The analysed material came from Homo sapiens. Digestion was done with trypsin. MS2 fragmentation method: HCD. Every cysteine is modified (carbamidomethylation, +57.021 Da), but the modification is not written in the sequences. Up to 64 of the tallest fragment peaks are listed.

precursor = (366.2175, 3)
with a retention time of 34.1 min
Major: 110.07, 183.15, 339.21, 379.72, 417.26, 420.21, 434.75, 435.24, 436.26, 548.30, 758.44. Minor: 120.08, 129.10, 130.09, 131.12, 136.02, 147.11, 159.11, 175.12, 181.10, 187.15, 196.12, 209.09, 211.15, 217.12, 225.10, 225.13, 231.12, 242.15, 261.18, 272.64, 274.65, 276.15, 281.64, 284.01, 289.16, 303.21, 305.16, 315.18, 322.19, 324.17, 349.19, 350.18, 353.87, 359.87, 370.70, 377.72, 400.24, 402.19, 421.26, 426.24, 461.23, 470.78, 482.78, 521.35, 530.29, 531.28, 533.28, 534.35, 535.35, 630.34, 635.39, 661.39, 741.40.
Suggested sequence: PLQPLMNRK
Conf.: confident
Error: +7.6 ppm
Matched intensity: 60%
From protein: Carbonic anhydrase 5A, mitochondrial (CA5A, P35218)
Species: Homo sapiens
Residues whose order the peaks leave open: P1-L2
Ion assignments:
y4	548.30
b3	339.21
y6	758.44
b4	436.26
a2	183.15
y3	417.26
y7-NH3 2+	435.24
y6 2+	379.72
y5	661.39
b2	211.15
int LQ	242.15
y4-NH3	531.28
y3-NH3	400.24
y1-H2O	129.10
int MNR	402.19
y1	147.11
y2	303.21
y4-H2O	530.29
y1-NH3	130.09
y4 2+	274.65